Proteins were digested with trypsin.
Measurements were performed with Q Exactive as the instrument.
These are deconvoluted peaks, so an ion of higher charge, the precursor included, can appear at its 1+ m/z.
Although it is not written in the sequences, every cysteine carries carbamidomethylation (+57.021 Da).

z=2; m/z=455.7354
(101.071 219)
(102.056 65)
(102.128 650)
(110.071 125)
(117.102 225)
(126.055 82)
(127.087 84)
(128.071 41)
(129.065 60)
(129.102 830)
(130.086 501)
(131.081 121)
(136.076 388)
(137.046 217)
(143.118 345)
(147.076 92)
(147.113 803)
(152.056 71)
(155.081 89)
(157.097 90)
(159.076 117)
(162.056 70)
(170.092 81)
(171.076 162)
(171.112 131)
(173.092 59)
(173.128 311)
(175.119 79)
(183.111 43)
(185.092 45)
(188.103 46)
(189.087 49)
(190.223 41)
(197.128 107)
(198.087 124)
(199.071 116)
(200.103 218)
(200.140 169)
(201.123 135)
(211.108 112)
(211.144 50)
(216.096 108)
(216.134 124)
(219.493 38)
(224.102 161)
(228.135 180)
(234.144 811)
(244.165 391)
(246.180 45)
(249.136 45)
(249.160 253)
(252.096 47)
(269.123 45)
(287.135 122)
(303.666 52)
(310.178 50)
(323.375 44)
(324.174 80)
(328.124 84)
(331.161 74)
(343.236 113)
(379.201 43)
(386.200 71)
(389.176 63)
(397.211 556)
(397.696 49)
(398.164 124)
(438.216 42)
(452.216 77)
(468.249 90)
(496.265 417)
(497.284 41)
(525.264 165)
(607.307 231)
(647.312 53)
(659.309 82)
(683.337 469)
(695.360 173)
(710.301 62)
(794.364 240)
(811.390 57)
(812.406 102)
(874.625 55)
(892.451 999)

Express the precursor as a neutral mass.
Result 909.456 Da; calc: (m/z − 1.00728) × 2.

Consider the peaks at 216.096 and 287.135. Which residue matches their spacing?
The separation is 71.039, consistent with alanine (A) at residue mass 71.037.

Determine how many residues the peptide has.
Residue count: 8.

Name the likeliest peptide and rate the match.
QSAQVYSK
ID confidence: strong

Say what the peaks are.
147.113 is y1, 234.144 is y2, 397.211 is y3, 695.360 is y6, 216.096 is b2, 287.135 is b3, 129.102 is y1-H2O, 130.086 is y1-NH3, 216.134 is y2-H2O, 379.201 is y3-H2O, 607.307 is y5-NH3, 303.666 is y5-H2O(2+), 198.087 is b2-H2O, 199.071 is b2-NH3, 269.123 is b3-H2O, 398.164 is b4-NH3, 659.309 is b6-H2O, 101.071 is a1, 188.103 is a2, 386.200 is internal SAQV, 136.076 is immonium Y

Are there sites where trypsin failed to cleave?
Zero missed sites.